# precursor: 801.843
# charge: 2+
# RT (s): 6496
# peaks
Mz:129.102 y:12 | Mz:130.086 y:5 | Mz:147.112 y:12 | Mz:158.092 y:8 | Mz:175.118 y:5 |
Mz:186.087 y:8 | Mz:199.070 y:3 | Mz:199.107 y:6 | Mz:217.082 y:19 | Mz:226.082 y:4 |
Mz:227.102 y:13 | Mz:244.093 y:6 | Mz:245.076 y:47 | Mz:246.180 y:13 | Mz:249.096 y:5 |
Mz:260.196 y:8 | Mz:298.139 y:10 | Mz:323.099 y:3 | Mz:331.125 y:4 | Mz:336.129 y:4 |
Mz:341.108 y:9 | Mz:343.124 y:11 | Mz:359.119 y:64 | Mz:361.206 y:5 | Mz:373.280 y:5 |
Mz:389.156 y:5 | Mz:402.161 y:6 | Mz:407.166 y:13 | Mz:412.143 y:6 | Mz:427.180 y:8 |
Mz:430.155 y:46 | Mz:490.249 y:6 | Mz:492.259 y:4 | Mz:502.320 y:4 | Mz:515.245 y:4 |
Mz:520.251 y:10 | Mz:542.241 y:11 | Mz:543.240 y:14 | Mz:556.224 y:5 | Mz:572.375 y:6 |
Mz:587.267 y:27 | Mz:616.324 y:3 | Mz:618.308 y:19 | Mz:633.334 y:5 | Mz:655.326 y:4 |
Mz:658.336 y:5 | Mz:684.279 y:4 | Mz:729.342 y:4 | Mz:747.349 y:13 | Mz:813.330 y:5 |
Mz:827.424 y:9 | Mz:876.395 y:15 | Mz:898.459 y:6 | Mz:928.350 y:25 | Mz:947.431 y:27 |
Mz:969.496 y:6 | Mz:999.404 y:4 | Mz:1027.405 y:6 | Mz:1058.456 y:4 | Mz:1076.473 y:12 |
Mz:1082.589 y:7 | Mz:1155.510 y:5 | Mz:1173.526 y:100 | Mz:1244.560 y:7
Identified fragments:
m/z 147.112: y1 +K
m/z 246.180: y2 +V
m/z 361.206: y3 +D
m/z 490.249: y4 +E
m/z 618.308: y6 +GA
m/z 747.349: y7 +E
m/z 876.395: y8 +E
m/z 947.431: y9 +A
m/z 1076.473: y10 +E
m/z 1173.526: y11 +P
m/z 587.267: y11^2
m/z 1244.560: y12 +A
m/z 245.076: b2 +DE
m/z 359.119: b3 +N
m/z 430.155: b4 +A
m/z 129.102: y1-18
m/z 130.086: y1-17
m/z 729.342: y7-18
m/z 1058.456: y10-18
m/z 1155.510: y11-18
m/z 341.108: b3-18
m/z 412.143: b4-18
m/z 217.082: a2
m/z 331.125: a3
m/z 402.161: a4
m/z 158.092: internal NA-28
m/z 186.087: internal NA
m/z 199.107: internal PE-28
m/z 226.082: internal EN-18
m/z 227.102: internal PE
m/z 244.093: internal EN
m/z 298.139: internal APE
m/z 427.180: internal PEAE
m/z 556.224: internal PEAEE
Peptide: DENAPEAEEGAEDVK, confident, 99%
Modified residues: none
Formula: C64H99N17O31
Calculated mass: 1601.6693 Da
Share of listed intensity explained: 73%
Protein match: Enolase-phosphatase E1 (si:ch211-137a8.4, X1WH50)
Position in protein: 333-347
Taxon: Danio rerio

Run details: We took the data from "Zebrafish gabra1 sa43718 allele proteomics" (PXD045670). Source organism: Danio rerio. The sample: material: whole brain homogenate. enzyme=trypsin. Mass spectrometer: Q Exactive.